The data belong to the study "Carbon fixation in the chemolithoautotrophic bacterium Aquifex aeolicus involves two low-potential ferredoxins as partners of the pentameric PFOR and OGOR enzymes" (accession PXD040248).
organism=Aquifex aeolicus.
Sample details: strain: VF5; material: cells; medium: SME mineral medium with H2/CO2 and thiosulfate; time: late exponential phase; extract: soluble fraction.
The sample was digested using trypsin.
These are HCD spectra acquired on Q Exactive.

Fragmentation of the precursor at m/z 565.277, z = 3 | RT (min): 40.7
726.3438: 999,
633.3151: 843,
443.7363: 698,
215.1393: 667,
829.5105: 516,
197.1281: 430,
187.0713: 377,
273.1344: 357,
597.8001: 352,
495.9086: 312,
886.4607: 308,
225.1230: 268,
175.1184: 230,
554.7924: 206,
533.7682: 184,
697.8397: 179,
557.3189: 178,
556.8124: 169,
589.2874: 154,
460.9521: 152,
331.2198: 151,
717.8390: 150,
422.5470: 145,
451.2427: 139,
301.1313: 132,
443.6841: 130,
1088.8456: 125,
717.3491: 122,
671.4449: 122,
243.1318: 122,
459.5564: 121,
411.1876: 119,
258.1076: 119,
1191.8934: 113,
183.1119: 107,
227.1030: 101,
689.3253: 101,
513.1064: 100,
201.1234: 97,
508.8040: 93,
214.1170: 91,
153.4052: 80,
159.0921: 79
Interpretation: ELGEAQEEAYKDRR
Confidence: 99%
Competing matches: -
Mods: none
Molecular formula: C70H112N22O27
Matched intensity: 52%
Bonds covered: 7 of 13
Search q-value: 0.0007
Protein: Thermococcal nuclease homolog (nucI, O66926)
Species: Aquifex aeolicus
Neutral mass: 1692.809 Da
Residues whose order the peaks leave open: E1-L2, E7-D12
Annotated peaks:
y1+: 175.1184
int. GE: 187.0713
a2+: 215.1393
b2-H2O+: 225.1230
b2+: 243.1318
int. QE: 258.1076
y2+: 331.2198
b4-H2O+: 411.1876
y8++: 533.7682
y4-NH3+: 557.3189
y9-NH3++: 589.2874
y9++: 597.8001
y10++: 633.3151
y11-NH3++: 689.3253
y11++: 697.8397
y12-H2O++: 717.3491
y12-NH3++: 717.8390
y12++: 726.3438